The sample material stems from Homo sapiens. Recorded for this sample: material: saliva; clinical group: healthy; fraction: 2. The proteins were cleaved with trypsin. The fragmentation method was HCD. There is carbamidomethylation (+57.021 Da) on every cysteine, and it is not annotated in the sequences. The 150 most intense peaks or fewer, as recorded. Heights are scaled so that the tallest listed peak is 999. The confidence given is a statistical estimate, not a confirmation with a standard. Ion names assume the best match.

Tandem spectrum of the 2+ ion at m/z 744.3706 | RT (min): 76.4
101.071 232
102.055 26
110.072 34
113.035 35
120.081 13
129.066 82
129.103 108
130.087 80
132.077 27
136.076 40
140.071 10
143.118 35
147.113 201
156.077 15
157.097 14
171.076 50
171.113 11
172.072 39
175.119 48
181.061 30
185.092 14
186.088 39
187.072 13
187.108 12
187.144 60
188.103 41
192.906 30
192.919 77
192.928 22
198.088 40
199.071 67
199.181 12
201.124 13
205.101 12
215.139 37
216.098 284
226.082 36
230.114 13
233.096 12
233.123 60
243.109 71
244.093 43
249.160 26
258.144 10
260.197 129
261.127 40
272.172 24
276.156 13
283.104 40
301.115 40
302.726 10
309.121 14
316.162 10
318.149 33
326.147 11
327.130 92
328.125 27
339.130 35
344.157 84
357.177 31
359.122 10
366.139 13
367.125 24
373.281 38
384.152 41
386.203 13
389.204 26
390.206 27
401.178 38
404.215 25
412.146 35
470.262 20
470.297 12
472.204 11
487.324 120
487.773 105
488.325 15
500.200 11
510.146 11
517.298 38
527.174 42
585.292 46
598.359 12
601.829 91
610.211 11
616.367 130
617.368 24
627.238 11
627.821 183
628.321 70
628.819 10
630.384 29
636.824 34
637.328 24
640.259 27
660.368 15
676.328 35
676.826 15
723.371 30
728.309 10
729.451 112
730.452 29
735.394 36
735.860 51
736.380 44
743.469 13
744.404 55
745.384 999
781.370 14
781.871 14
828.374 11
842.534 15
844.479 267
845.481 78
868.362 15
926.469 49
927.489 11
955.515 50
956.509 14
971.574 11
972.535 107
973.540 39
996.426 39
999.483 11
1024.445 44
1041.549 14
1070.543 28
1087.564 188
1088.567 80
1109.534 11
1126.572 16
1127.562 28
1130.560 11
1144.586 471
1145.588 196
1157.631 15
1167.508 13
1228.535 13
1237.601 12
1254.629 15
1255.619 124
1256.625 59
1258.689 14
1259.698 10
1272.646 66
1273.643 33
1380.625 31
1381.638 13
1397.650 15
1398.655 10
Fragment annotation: 147.11 [y(1) +K] | 260.20 [y(2) +I] | 373.28 [y(3) +L] | 487.32 [y(4) +N] | 616.37 [y(5) +E] | 729.45 [y(6) +L] | 844.48 [y(7) +D] | 972.54 [y(8) +Q] | 1087.56 [y(9) +N(deam)] | 1144.59 [y(10) +G] | 1272.65 [y(11) +Q] | 636.82 [y(11)^2] | 216.10 [b(2) +TN] | 344.16 [b(3) +Q] | 401.18 [b(4) +G] | 1228.54 [b(11)] | 129.10 [y(1)-H2O] | 130.09 [y(1)-NH3] | 470.30 [y(4)-NH3] | 598.36 [y(5)-H2O] | 955.52 [y(8)-NH3] | 1070.54 [y(9)-NH3] | 1126.57 [y(10)-H2O] | 1127.56 [y(10)-NH3] | 1254.63 [y(11)-H2O] | 1255.62 [y(11)-NH3] | 627.82 [y(11)-H2O^2] | 198.09 [b(2)-H2O] | 199.07 [b(2)-NH3] | 326.15 [b(3)-H2O] | 327.13 [b(3)-NH3] | 384.15 [b(4)-NH3] | 627.24 [b(6)-NH3] | 188.10 [a(2)] | 316.16 [a(3)] | 735.86 [precursor-NH3^2] | 186.09 [int(QG)] | 243.11 [int(NQ)] | 244.09 [int(N(deam)Q)] | 301.12 [int(QGN(deam))] | 357.18 [int(QDL)] | 359.12 [int(N(deam)QD)] | 470.26 [int(LENL)] | 472.20 [int(N(deam)QDL)] | 101.07 [immonium Q] | 102.06 [immonium E] | 488.33 [y(4) iso1] | 617.37 [y(5) iso1] | 628.32 [y(11)-H2O^2 iso1] | 628.82 [y(11)-H2O^2 iso2] | 637.33 [y(11)^2 iso1] | 730.45 [y(6) iso1] | 845.48 [y(7) iso1] | 973.54 [y(8) iso1] | 1088.57 [y(9) iso1] | 1145.59 [y(10) iso1] | 1256.63 [y(11)-NH3 iso1] | 1273.64 [y(11) iso1]
Candidate peptides:
- TNQGN(deam)QDLENLIK, fairly high, 95%
Chemical formula: C61H102N18O25
Calculated monoisotopic mass: 1486.7264 Da
Taxon: Homo sapiens
Observed mass: 1486.727 Da